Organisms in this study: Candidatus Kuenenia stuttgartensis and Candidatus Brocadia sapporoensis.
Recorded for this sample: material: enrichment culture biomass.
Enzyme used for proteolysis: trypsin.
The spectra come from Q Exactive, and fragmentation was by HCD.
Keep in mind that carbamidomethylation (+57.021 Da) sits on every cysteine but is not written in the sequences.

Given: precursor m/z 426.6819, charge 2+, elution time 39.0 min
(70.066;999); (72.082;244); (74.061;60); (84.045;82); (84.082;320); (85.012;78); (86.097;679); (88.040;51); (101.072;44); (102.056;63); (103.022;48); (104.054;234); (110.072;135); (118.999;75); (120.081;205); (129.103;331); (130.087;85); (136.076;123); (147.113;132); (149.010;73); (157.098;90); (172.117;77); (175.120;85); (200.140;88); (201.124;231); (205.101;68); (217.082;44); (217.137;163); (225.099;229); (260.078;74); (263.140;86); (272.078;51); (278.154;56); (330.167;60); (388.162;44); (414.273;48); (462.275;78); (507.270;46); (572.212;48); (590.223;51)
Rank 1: SHYDSPF (prob. 0.90)
PTMs: none
Monoisotopic mass: 851.3450 Da
Mass error: +5.0 ppm
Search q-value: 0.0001
Neutral mass: 851.349 Da
Residues whose order the peaks leave open: S1-H2, D4-S5, P6-F7
Marked peaks:
70.07: imm. P
225.10: b2
120.08: imm. F
110.07: imm. H
136.08: imm. Y
263.14: y2
590.22: b5
88.04: imm. D
572.21: b5-H2O
388.16: b3